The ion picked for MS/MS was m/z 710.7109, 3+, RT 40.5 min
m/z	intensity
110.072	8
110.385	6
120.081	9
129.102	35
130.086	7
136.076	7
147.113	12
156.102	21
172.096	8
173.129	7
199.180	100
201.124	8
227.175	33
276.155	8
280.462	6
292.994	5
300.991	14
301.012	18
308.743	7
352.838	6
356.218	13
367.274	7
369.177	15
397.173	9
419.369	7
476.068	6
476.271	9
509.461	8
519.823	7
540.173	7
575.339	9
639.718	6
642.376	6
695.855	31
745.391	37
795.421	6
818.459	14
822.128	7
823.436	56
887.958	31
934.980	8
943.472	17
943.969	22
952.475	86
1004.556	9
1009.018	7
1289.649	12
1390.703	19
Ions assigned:
129.102,y1-H2O
130.086,y1-NH3
147.113,y1
173.129,int. VT-CO
199.180,a2
201.124,int. VT
227.175,b2
276.155,y2
356.218,b3
476.271,y3
575.339,y4
695.855,y11 2+
745.391,y12 2+
818.459,y6
823.436,y14 2+
887.958,y15 2+
943.472,y16-H2O 2+
943.969,y16-NH3 2+
952.475,y16 2+
1009.018,y17 2+
1289.649,y10
1390.703,y11
Peptide: LIEEGVVTNEEVKDVK[Lactyl]EK
Probability: 0.90
Runners-up: n/a
Mods: lactylation on K16; Formula: C92H156N22O35; Bonds covered: 12 of 17; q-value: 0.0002; Protein: 2-oxoglutarate dehydrogenase complex component E1 (LOC113217677, A0A6J1TRZ1)

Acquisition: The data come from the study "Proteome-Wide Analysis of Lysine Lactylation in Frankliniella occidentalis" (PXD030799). The origin of the sample is Frankliniella sp. BIOUG14947-G11. Survey of lysine lactylation across the proteome of the western flower thrips, a vector of plant viruses. Whole thrips proteins were digested and lactylated peptides were enriched with an anti-lactyllysine antibody; there are no experimental groups. Digestion of the proteins employed trypsin. MS2 spectra: HCD, acquired on Q Exactive HF.